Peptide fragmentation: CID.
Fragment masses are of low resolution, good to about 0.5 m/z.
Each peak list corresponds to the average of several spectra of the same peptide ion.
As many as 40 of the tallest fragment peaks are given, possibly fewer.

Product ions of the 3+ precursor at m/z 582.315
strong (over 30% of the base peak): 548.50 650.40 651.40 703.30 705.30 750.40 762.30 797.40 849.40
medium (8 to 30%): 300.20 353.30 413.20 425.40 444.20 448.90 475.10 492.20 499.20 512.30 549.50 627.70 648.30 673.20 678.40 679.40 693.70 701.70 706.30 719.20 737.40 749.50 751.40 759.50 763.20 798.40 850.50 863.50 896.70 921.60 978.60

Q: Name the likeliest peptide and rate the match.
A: LNIPVIFVSGGPM[Oxidation]EAGK
Probability: 0.99

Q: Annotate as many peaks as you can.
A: 648.30 y6 | 705.30 y7 +G | 353.30 y7++ | 762.30 y8 +G | 849.40 y9 +S | 425.40 y9++ | 548.50 y11++ +FV | 703.30 y14++ +PVI | 759.50 y15++ +I | 650.40 b6 | 797.40 b7 +F | 448.90 b8++ +V | 492.20 b9++ +S | 750.40 y15-H2O++ | 706.30 y7 13C | 763.20 y8 13C | 798.40 b7 13C | 850.50 y9 13C

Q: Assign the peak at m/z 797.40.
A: The peak at m/z 797.40 is b7: the first 7 residues (LNIPVIF), charge 1+.